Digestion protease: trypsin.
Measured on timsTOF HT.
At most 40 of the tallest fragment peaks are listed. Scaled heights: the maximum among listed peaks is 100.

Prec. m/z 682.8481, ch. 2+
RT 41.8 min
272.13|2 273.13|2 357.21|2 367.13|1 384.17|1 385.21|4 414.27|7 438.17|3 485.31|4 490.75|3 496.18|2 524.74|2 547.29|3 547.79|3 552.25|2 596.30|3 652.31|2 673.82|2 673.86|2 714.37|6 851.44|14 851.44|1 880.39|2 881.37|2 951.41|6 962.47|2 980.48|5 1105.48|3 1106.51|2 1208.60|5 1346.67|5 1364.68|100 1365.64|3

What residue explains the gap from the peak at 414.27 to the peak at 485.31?
A residue mass of 71.04, that of alanine (A), matches the observed gap of 71.04.

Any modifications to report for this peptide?
No, there is none to report.

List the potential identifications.
1. GVDIEHNDAPGLK | confident, 99%

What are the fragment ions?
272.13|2[b3] 273.13|2[unknown] 357.21|2[a4] 367.13|1[int(HND)] 384.17|1[unknown] 385.21|4[b4] 414.27|7[y4] 438.17|3[unknown] 485.31|4[y5] 490.75|3[y9 2+] 496.18|2[int(EHND)] 524.74|2[b10 2+] 547.29|3[y10 2+] 547.79|3[y10 2+ iso1] 552.25|2[unknown] 596.30|3[unknown] 652.31|2[unknown] 673.82|2[unknown] 673.86|2[unknown] 714.37|6[y7] 851.44|14[y8] 851.44|1[unknown] 880.39|2[b8] 881.37|2[unknown] 951.41|6[b9] 962.47|2[y9-H2O] 980.48|5[y9] 1105.48|3[b11] 1106.51|2[unknown] 1208.60|5[y11] 1346.67|5[unknown] 1364.68|100[p] 1365.64|3[unknown]

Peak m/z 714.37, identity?
The ion observed at m/z 714.37 is y7. It represents the last 7 residues (NDAPGLK), charge 1+.

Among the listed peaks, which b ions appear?
b3, b4, b8, b9, b10 and b11.

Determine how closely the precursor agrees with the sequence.
Referenced to the computed m/z of 682.8439, the error is +6.2 ppm.